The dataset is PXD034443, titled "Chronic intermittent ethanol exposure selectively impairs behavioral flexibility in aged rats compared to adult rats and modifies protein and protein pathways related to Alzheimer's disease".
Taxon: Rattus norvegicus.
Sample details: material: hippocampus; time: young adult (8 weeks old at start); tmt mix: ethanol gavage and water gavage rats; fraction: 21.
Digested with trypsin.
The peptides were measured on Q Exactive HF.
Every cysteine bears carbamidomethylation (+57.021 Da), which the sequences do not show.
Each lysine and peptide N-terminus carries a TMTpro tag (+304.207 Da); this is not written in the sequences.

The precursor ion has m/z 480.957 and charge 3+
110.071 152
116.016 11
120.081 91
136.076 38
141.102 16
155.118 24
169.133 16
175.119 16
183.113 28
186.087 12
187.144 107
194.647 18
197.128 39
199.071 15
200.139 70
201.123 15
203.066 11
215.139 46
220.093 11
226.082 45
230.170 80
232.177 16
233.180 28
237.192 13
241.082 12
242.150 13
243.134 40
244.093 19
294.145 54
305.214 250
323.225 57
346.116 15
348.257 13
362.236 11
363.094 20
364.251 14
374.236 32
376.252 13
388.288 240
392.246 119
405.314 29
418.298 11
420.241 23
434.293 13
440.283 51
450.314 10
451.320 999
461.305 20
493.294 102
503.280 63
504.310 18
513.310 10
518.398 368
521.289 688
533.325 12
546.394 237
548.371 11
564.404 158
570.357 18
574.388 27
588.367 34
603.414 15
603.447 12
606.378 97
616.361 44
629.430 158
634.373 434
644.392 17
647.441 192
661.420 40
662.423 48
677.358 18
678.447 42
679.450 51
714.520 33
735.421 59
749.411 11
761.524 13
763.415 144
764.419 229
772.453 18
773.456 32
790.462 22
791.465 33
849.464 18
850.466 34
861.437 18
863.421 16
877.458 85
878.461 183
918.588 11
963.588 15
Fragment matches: {"y1": 451.320, "b2": 521.289, "b3": 634.373, "cleaved tag": 305.214, "y2-H2O": 546.394, "y2": 564.404, "b4": 763.415, "b1": 392.246, "a2": 493.294, "a3": 606.378, "b5": 877.458, "b2-H2O": 503.280, "a4": 735.421, "internal-EL-CO": 215.139, "internal-EN-H2O": 226.082, "b3-H2O": 616.361, "y3": 678.447, "y3-NH3": 661.420, "internal-EL": 243.134, "y4-NH3": 790.462, "internal-EN": 244.093, "a5": 849.464, "a1": 364.251, "y1-NH3": 434.293}
Best candidate: SELENIK
Probability correct: 80%
Lower-ranked matches: SEIENIK, probability 15%
These differ only by I and L, which have the same mass.
Observed mass: 1439.849 Da